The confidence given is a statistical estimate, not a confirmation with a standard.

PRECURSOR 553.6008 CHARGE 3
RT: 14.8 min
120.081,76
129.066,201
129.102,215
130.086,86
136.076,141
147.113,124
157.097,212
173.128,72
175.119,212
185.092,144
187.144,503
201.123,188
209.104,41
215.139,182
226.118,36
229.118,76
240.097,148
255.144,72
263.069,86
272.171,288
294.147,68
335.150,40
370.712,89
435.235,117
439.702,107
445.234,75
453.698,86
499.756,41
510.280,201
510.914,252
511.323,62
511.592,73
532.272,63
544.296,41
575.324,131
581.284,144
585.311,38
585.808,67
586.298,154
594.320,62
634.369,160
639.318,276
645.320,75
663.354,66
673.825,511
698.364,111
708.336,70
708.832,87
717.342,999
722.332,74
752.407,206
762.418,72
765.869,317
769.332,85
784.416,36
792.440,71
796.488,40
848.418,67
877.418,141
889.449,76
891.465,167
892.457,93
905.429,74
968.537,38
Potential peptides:
#1 GAPSGQYEETGPGRPR, probability 0.99
Modifications: none
Theoretical neutral mass: 1657.7808 Da
Share of listed intensity explained: 41%
Backbone bonds with an ion: 10 of 15
Organism: Myxococcus xanthus
Identified fragments: 129.066 is b2; 136.076 is immonium Y; 175.119 is y1; 226.118 is b3; 255.144 is y2-NH3; 272.171 is y2; 370.712 is y7^2; 435.235 is y8^2; 499.756 is y9^2; 510.914 is y14^3; 581.284 is y10^2; 645.320 is y11^2; 673.825 is y12^2; 708.336 is y13-H2O^2; 708.832 is y13-NH3^2; 717.342 is y13^2; 765.869 is y14^2

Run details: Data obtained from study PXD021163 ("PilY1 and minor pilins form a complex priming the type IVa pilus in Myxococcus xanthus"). Sample species: Myxococcus xanthus DK 1622. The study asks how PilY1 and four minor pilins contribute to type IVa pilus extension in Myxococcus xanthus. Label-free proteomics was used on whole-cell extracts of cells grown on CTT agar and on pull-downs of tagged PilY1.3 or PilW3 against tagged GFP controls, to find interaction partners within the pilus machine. Conditions of this sample: strain: DK1622 derivative. The enzyme used for digestion was trypsin. Instrument for these spectra: Q Exactive.